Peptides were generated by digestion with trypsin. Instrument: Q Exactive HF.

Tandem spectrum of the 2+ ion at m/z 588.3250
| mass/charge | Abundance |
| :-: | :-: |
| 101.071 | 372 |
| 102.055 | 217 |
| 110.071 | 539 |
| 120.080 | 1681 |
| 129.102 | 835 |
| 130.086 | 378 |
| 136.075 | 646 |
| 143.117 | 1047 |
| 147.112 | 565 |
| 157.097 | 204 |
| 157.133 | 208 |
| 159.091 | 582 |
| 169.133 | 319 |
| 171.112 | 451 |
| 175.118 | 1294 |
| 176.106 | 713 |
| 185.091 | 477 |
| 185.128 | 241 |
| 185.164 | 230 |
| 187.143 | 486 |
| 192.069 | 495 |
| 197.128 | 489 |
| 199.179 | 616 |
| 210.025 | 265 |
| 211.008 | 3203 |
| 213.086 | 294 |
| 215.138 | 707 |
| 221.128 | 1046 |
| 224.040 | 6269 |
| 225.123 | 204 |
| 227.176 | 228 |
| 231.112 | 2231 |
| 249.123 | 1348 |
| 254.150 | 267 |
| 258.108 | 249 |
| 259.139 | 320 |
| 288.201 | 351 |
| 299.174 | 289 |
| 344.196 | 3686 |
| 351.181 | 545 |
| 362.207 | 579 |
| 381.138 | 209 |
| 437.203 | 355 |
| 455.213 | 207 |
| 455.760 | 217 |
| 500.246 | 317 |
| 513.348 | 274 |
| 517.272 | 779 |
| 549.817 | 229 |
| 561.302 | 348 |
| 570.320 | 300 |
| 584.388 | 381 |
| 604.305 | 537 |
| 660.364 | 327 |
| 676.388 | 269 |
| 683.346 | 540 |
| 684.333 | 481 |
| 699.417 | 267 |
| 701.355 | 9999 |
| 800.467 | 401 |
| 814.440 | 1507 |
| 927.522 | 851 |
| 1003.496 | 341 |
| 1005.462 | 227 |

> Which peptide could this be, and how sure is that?
- FTILPSPTGSR (0.99)

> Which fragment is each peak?
120.080 immonium F
157.097 int. PS-CO
175.118 y(1)
185.091 int. PS
187.143 int. TI-CO
197.128 int. TI-H2O
199.179 int. IL-CO
215.138 int. TI
221.128 a(2)
227.176 int. IL
231.112 b(2)-H2O
249.123 b(2)
259.139 y(5)^2
344.196 b(3)-H2O
351.181 y(7)^2
362.207 b(3)
500.246 y(5)-NH3
517.272 y(5)
604.305 y(6)
683.346 y(7)-H2O
684.333 y(7)-NH3
701.355 y(7)
814.440 y(8)
927.522 y(9)

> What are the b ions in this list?
b2 and b3.

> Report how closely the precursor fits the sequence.
Theory gives m/z 588.3246; the error is then +0.7 ppm.

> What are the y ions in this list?
y1, y5, y6, y7, y8 and y9.